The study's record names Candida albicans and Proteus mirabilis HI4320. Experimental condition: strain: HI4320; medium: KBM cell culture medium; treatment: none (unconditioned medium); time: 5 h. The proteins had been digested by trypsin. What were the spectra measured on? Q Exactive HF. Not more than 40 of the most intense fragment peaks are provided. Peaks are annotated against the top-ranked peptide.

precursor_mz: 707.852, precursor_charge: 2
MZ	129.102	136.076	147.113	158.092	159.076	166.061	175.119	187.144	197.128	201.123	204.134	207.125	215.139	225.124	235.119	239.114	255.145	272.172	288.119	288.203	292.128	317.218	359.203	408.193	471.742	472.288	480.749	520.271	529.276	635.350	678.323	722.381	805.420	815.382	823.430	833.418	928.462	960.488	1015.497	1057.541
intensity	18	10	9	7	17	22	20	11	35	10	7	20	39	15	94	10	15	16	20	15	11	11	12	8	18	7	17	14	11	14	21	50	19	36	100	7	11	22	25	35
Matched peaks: {"175.119": "y1", "272.172": "y2", "359.203": "y3", "472.288": "y4", "635.350": "y5", "722.381": "y6", "823.430": "y7", "960.488": "y8", "480.749": "y8++", "1057.541": "y9", "529.276": "y9++", "158.092": "y1-NH3", "255.145": "y2-NH3", "805.420": "y7-H2O", "471.742": "y8-H2O++", "520.271": "y9-H2O++", "225.124": "b2-H2O", "215.139": "a2", "201.123": "int(LS)", "207.125": "int(PH-CO)", "235.119": "int(PH)", "239.114": "int(HT)", "136.076": "immonium Y"}
Rank 1: EIDPHTSYLSPR
Certainty: 99%
Other contenders: none in contention
Modified residues: none
Formula: C62H95N17O21
Calculated mass: 1413.6888 Da
Explained intensity: 67%
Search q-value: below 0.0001
Protein match: Tail-specific protease (C-terminal-processing peptidase) (prc, B4ETI8)
Location: 226-237
Organism: Proteus mirabilis
Order not fixed by the main ion series: E1-D3
Looks chimeric with: TGELSIHC[Carbamidomethyl]TELR [z=2] - b2 159.076, b3 288.119, y2 288.203, y5 678.323, y6 815.382, y7 928.462, y8 1015.497